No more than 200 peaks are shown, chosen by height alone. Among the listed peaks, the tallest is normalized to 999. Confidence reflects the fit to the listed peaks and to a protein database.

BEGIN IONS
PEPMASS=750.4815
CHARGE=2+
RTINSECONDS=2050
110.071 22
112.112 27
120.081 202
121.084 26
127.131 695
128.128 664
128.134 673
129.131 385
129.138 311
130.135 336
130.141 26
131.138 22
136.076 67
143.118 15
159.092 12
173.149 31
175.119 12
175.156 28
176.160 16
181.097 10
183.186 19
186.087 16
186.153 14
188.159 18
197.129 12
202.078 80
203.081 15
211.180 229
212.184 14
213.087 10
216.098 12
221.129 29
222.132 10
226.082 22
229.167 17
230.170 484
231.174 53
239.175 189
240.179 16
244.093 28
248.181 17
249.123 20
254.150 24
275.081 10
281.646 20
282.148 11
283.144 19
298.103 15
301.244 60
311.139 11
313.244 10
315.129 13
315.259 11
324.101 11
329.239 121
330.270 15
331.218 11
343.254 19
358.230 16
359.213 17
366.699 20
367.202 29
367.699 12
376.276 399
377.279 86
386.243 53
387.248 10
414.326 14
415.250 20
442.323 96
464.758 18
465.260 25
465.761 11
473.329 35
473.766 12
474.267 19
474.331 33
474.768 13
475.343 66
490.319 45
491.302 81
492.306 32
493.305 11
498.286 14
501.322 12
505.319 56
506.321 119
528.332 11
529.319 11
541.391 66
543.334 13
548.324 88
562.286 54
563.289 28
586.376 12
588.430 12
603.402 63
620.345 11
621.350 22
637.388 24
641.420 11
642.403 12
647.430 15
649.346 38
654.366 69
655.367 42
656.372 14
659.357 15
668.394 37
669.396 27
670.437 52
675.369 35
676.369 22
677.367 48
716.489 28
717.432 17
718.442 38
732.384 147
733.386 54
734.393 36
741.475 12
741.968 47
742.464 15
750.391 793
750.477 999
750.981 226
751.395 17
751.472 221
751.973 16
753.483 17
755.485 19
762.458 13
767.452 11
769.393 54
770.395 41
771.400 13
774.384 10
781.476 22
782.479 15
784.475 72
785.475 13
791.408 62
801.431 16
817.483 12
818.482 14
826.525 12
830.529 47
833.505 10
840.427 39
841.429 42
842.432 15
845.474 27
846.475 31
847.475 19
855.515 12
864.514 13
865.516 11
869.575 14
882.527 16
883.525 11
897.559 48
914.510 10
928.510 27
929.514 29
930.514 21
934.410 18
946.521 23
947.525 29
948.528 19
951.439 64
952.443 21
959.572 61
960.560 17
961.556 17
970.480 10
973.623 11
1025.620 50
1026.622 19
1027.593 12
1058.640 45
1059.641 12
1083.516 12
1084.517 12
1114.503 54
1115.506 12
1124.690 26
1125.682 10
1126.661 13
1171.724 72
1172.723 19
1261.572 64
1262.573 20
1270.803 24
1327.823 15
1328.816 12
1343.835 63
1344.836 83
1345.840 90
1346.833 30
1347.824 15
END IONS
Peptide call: [TMT6plex]-VLVENIQVK[TMT6plex]
ID confidence: almost certain
Formula: C63[13C]8H124N14[15N]2O18
Calculated monoisotopic mass: 1498.9489 Da
Share of listed intensity explained: 54%
Bonds covered: 8 of 8
Matched peaks: reporter ion (127.131) | reporter ion (128.128) | reporter ion (128.134) | reporter ion (129.131) | reporter ion (129.138) | reporter ion (130.135) | reporter ion (130.141) | reporter ion (131.138) | cleaved tag (230.170) | cleaved tag isotope (231.174) | a1 (301.244) | b1 (329.239) | y1 (376.276) | y1 isotope (377.279) | a2 (414.326) | b2 (442.323) | y2 (475.343) | b3 (541.391) | y3 (603.402) | b4 (670.437) | y4 (716.489) | parent-H2O++ (741.475) | parent-NH3++ (741.968) | parent-NH3++ isotope (742.464) | parent++ (750.477) | parent++ isotope (750.981) | b5-NH3 (767.452) | b5 (784.475) | b5 isotope (785.475) | y5 (830.529) | b6 (897.559) | y6 (959.572) | b7 (1025.620) | b7 isotope (1026.622) | y7 (1058.640) | y7 isotope (1059.641) | b8 (1124.690) | y8 (1171.724) | y8 isotope (1172.723)

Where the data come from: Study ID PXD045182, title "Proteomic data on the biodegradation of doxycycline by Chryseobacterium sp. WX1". Species: Chryseobacterium sp. P567. The digestion used trypsin. Measured on Orbitrap Exploris 480 (HCD).